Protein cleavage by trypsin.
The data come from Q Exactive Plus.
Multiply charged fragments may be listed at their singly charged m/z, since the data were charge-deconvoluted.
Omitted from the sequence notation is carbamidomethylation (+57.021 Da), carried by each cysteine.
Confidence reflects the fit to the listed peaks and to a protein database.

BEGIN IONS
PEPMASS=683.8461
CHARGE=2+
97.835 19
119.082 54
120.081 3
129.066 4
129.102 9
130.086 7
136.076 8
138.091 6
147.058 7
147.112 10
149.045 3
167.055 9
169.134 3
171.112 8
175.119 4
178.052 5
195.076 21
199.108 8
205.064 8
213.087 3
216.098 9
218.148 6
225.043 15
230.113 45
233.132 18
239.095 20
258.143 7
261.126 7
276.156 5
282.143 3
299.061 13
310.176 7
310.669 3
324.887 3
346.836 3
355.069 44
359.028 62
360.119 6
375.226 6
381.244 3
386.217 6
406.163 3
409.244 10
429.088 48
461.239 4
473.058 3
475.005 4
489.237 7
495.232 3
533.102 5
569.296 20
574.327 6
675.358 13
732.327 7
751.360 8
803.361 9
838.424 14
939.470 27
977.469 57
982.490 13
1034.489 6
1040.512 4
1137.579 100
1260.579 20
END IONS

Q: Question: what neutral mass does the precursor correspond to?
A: It is 1365.678 Da, since (m/z − 1.00728) × 2 gives that value.

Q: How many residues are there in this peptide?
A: The peptide has 12 residues.

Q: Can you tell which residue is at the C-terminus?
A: K (lysine).

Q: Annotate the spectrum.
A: 147.11 = y1, 218.15 = y2, 461.24 = y4, 574.33 = y5, 675.36 = y6, 838.42 = y7, 939.47 = y8, 1040.51 = y9, 1137.58 = y10, 569.30 = y10^2, 230.11 = b2, 129.10 = y1-H2O, 130.09 = y1-NH3, 213.09 = b2-NH3, 136.08 = immonium Y

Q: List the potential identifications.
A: TQPTTYTLNEAK (secure, 99%)

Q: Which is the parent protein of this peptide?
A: Dipeptidyl-peptidase-4 (SAMN05444388_101522, A0A1M5GQZ5), residues 435 to 446.

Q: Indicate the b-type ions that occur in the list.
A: b2.